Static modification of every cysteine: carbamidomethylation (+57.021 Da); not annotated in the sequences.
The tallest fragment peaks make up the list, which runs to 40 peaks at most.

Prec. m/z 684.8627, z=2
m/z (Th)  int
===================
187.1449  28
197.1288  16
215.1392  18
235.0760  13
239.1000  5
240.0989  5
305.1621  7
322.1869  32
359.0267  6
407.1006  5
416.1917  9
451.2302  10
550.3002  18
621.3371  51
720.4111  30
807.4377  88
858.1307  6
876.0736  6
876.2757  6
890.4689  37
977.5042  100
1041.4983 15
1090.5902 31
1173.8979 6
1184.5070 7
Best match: LTLSM[Oxidation]SVAVEFR
Confidence in the match: near certain, 99%
Next best: none found
Precursor mass error: -0.8 ppm
Bonds covered: 8 of 11
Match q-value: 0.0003
Protein match: Transcriptional activator protein Pur-alpha (PURA, Q00577)
Position in protein: 100-111
Organism: Homo sapiens
Explained peaks: a2+ (187.14), b2-H2O+ (197.13), b2+ (215.14), internal SM[Oxidation] (235.08), y2-NH3+ (305.16), y2+ (322.19), y3+ (451.23), y4+ (550.30), y5+ (621.34), y6+ (720.41), y7+ (807.44), y8-CH4SO+ (890.47), y9-CH4SO+ (977.50), y9+ (1041.50), y10-CH4SO+ (1090.59)

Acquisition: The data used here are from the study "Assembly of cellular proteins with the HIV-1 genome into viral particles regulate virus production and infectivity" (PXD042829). Source species: Homo sapiens. Experimental condition: strain: Jurkat Flp-In T-REx; material: GFP-trap immunoprecipitate from cell lysate. The protein sample was treated with trypsin for digestion. Instrument used: Q Exactive. Fragments with a clear isotope pattern were recalculated as singly charged ions.